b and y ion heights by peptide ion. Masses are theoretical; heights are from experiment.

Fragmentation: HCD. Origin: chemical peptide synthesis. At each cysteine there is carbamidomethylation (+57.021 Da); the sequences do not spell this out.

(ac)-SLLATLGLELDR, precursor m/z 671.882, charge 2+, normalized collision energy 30
175.119 ... 80 [y_1]
243.134 ... 210 [b_2]
290.146 ... 70 [y_2]
356.218 ... 649 [b_3]
403.230 ... 100 [y_3]
427.255 ... 310 [b_4]
528.303 ... 160 [b_5]
532.273 ... 160 [y_4]
641.387 ... 30 [b_6]
645.357 ... 160 [y_5]
698.408 ... 100 [b_7]
702.378 ... 999 [y_6]
811.492 ... 20 [b_8]
815.462 ... 270 [y_7]
916.510 ... 519 [y_8]
987.547 ... 490 [y_9]
1100.631 ... 50 [y_10]

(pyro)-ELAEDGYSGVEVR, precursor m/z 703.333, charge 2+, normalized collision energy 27
175.119 ... 260 [y_1]
274.187 ... 150 [y_2]
296.160 ... 260 [b_3]
403.230 ... 400 [y_3]
425.203 ... 190 [b_4]
502.298 ... 40 [y_4]
540.230 ... 120 [b_5]
559.320 ... 420 [y_5]
597.251 ... 280 [b_6]
646.352 ... 999 [y_6]
760.315 ... 80 [b_7]
809.415 ... 200 [y_7]
847.347 ... 40 [b_8]
866.437 ... 480 [y_8]
981.464 ... 589 [y_9]
1110.506 ... 80 [y_10]

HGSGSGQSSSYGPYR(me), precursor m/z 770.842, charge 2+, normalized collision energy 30
189.135 ... 190 [y_1]
195.088 ... 999 [b_2]
282.120 ... 220 [b_3]
339.141 ... 50 [b_4]
426.173 ... 130 [b_5]
449.251 ... 50 [y_3]
483.195 ... 90 [b_6]
506.272 ... 240 [y_4]
611.253 ... 100 [b_7]
669.336 ... 110 [y_5]
698.285 ... 50 [b_8]
702.313 ... 140 [y_14++]
756.367 ... 210 [y_6]
785.317 ... 50 [b_9]
843.400 ... 210 [y_7]
930.432 ... 430 [y_8]
1035.413 ... 50 [b_11]
1058.490 ... 110 [y_9]
1092.434 ... 100 [b_12]
1115.512 ... 310 [y_10]
1202.544 ... 160 [y_11]
1259.565 ... 330 [y_12]
1346.597 ... 809 [y_13]
1352.550 ... 50 [b_14]
1403.619 ... 769 [y_14]

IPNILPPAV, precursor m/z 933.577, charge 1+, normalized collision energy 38
189.123 ... 30 [y_2]
211.144 ... 110 [b_2]
286.176 ... 440 [y_3]
325.187 ... 999 [b_3]
383.229 ... 849 [y_4]
438.271 ... 280 [b_4]
551.355 ... 20 [b_5]

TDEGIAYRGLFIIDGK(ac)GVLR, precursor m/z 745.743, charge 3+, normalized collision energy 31
175.119 ... 150 [y_1]
217.082 ... 410 [b_2]
288.203 ... 50 [y_2]
346.124 ... 40 [b_3]
403.146 ... 160 [b_4]
444.293 ... 330 [y_4]
538.772 ... 30 [b_10++]
614.398 ... 40 [y_5]
671.420 ... 789 [y_6]
786.447 ... 999 [y_7]
824.980 ... 190 [y_14++]
860.499 ... 669 [y_15++]
899.531 ... 629 [y_8]
917.041 ... 130 [y_16++]
945.552 ... 549 [y_17++]
963.453 ... 30 [b_9]
1010.073 ... 470 [y_18++]
1012.615 ... 170 [y_9]
1067.586 ... 110 [y_19++]
1076.537 ... 210 [b_10]
1159.683 ... 90 [y_10]
1223.605 ... 380 [b_11]
1336.690 ... 180 [b_12]

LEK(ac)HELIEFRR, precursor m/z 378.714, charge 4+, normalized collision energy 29
175.119 ... 210 [y_1]
239.648 ... 589 [y_3++]
243.134 ... 70 [b_2]
275.653 ... 20 [b_4++]
304.169 ... 80 [y_4++]
340.174 ... 10 [b_5++]
360.711 ... 150 [y_5++]
367.205 ... 420 [y_8+++]
413.239 ... 20 [b_3]
417.253 ... 340 [y_6++]
423.907 ... 400 [y_9+++]
466.921 ... 110 [y_10+++]
478.288 ... 40 [y_3]
481.775 ... 659 [y_7++]
550.298 ... 999 [b_4]
591.314 ... 20 [b_9++]
607.331 ... 40 [y_4]
635.357 ... 70 [y_9++]
679.341 ... 30 [b_5]
720.415 ... 20 [y_5]
792.425 ... 40 [b_6]
833.499 ... 30 [y_6]

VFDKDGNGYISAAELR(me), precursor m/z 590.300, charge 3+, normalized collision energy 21
189.135 ... 20 [y_1]
247.144 ... 50 [b_2]
302.219 ... 50 [y_2]
330.687 ... 120 [y_6++]
387.229 ... 170 [y_7++]
417.193 ... 20 [b_8++]
431.261 ... 90 [y_3]
498.725 ... 260 [b_9++]
502.298 ... 330 [y_4]
555.267 ... 200 [b_10++]
573.336 ... 250 [y_5]
598.783 ... 110 [b_11++]
634.301 ... 30 [b_12++]
660.367 ... 999 [y_6]
669.820 ... 20 [b_13++]
761.878 ... 180 [y_14++]
773.452 ... 250 [y_7]
776.357 ... 20 [b_7]
833.379 ... 110 [b_8]
835.413 ... 80 [y_15++]
996.442 ... 450 [b_9]
1109.526 ... 70 [b_10]

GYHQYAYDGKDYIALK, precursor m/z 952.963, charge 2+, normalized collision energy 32
147.113 ... 270 [y_1]
260.197 ... 250 [y_2]
331.234 ... 490 [y_3]
358.151 ... 999 [b_3]
444.318 ... 150 [y_4]
486.210 ... 779 [b_4]
592.262 ... 20 [b_10++]
607.381 ... 250 [y_5]
649.273 ... 410 [b_5]
649.775 ... 130 [b_11++]
720.310 ... 360 [b_6]
722.408 ... 100 [y_6]
731.307 ... 90 [b_12++]
787.849 ... 50 [b_13++]
823.368 ... 110 [b_14++]
842.920 ... 280 [y_14++]
850.503 ... 40 [y_7]
879.910 ... 60 [b_15++]
883.373 ... 150 [b_7]
907.525 ... 290 [y_8]
998.400 ... 180 [b_8]
1022.552 ... 180 [y_9]
1055.422 ... 40 [b_9]
1183.517 ... 40 [b_10]
1185.615 ... 240 [y_10]
1256.652 ... 280 [y_11]
1298.544 ... 80 [b_11]
1419.715 ... 360 [y_12]
1461.607 ... 40 [b_12]
1547.774 ... 130 [y_13]
1574.691 ... 60 [b_13]
1645.728 ... 60 [b_14]

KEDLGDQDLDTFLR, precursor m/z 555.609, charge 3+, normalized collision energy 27
175.119 ... 70 [y_1]
258.145 ... 30 [b_2]
268.663 ... 40 [y_4++]
288.203 ... 90 [y_2]
329.656 ... 40 [b_6++]
373.172 ... 50 [b_3]
382.719 ... 30 [y_6++]
393.685 ... 30 [b_7++]
435.271 ... 200 [y_3]
451.199 ... 150 [b_8++]
486.256 ... 180 [b_4]
507.741 ... 10 [b_9++]
536.319 ... 470 [y_4]
543.277 ... 100 [b_5]
565.254 ... 10 [b_10++]
615.778 ... 30 [b_11++]
651.346 ... 999 [y_5]
658.304 ... 240 [b_6]
764.430 ... 170 [y_6]
786.363 ... 70 [b_7]
879.457 ... 140 [y_7]
901.390 ... 519 [b_8]
1014.474 ... 20 [b_9]
1129.501 ... 20 [b_10]

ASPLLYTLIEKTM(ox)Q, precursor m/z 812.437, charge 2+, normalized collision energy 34
147.076 ... 110 [y_1]
159.076 ... 80 [b_2]
256.129 ... 529 [b_3]
294.112 ... 240 [y_2]
369.213 ... 999 [b_4]
395.159 ... 250 [y_3]
482.297 ... 579 [b_5]
523.254 ... 939 [y_4]
645.361 ... 170 [b_6]
652.297 ... 769 [y_5]
733.402 ... 160 [y_12++]
746.408 ... 100 [b_7]
765.381 ... 719 [y_6]
859.492 ... 60 [b_8]
878.465 ... 370 [y_7]
979.513 ... 549 [y_8]
1142.576 ... 559 [y_9]
1255.660 ... 220 [y_10]
1330.762 ... 40 [b_12]
1368.744 ... 40 [y_11]

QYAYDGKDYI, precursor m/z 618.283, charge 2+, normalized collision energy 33
132.102 ... 562 [y_1]
292.129 ... 645 [b_2]
295.165 ... 479 [y_2]
363.166 ... 520 [b_3]
538.287 ... 229 [y_4]
552.735 ... 104 [b_9++]
595.309 ... 895 [y_5]
710.336 ... 999 [y_6]
873.399 ... 603 [y_7]
944.436 ... 520 [y_8]
1104.463 ... 104 [b_9]
1107.499 ... 104 [y_9]